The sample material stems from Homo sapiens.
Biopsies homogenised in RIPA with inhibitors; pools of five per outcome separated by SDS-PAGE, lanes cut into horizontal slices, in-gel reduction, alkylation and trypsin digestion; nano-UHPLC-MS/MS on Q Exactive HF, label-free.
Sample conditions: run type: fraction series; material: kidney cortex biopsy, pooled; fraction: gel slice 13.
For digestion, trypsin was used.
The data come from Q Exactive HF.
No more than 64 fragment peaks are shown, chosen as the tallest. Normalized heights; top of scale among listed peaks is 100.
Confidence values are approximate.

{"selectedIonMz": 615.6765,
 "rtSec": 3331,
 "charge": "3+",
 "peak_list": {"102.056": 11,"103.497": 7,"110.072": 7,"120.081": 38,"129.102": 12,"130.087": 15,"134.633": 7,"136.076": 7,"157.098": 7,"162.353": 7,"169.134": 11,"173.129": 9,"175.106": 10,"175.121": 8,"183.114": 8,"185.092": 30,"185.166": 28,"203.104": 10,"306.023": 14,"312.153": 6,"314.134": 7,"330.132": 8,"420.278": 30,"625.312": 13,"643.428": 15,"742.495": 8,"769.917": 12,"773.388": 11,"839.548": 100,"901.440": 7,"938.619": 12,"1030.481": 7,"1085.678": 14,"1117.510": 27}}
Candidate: TTEAEEVFVPVLNIKR - 90%
Elemental formula: C83H137N21O26
Theoretical neutral mass: 1844.0044 Da
Intensity explained: 58%
Cleavages seen: 7 of 15
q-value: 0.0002
From protein: Exopolyphosphatase PRUNE1 (PRUNE1, Q86TP1)
Residues: 45-60
Protein's organism: Homo sapiens
Neutral mass: 1844.008 Da
Annotation: y1 at 175.121 | y5 at 643.428 | y6 at 742.495 | y7 at 839.548 | y7^2+ at 420.278 | y8 at 938.619 | y9 at 1085.678 | b2 at 203.104 | b2-18 at 185.092 | b3-18 at 314.134 | a2 at 175.106 | internal-EAE at 330.132 | imm(E) at 102.056 | imm(F) at 120.081